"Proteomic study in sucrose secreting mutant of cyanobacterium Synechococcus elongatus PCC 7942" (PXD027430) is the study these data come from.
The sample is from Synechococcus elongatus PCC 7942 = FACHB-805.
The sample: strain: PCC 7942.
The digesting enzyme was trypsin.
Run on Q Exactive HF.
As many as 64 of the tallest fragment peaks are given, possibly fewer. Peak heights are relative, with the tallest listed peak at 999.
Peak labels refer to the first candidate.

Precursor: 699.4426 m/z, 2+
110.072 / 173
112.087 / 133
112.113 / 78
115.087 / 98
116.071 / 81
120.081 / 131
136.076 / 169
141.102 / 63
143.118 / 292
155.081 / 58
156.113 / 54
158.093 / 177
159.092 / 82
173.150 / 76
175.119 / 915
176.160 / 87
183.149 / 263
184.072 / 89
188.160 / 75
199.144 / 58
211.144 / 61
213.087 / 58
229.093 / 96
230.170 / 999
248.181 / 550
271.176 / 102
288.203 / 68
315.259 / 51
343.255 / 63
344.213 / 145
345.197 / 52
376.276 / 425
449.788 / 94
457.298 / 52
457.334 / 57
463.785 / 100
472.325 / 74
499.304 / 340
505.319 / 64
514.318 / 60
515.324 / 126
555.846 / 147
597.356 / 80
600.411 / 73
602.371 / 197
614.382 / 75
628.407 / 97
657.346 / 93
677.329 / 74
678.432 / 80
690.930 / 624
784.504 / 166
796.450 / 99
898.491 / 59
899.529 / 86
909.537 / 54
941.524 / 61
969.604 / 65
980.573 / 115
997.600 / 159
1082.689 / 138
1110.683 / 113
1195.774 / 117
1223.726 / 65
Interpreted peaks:
m/z 175.12: y1
m/z 288.20: y2
m/z 472.33: y4
m/z 784.50: y7
m/z 899.53: y8
m/z 343.26: b1
m/z 614.38: b3
m/z 463.79: b6^2
m/z 997.60: b7
m/z 499.30: b7^2
m/z 1110.68: b8
m/z 555.85: b8^2
m/z 158.09: y1-NH3
m/z 271.18: y2-NH3
m/z 597.36: b3-NH3
m/z 796.45: b5-NH3
m/z 909.54: b6-NH3
m/z 980.57: b7-NH3
m/z 315.26: a1
m/z 969.60: a7
m/z 1082.69: a8
m/z 690.93: p-NH3^2
m/z 112.09: Imm-R-NH3
m/z 230.17: intact tag
Top hit: (tmt)-LRDQAIAIIR
Probability correct: 99%
Also possible: n/a
Theoretical neutral mass: 1396.8717 Da
Intensity explained: 51%
Backbone bonds with an ion: 7 of 9
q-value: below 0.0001
Protein: Carbamoyl phosphate synthase large chain (carB, Q31QC6)
Protein positions: 265-274
Species: Synechococcus elongatus
Residues whose order the peaks leave open: Q4-I6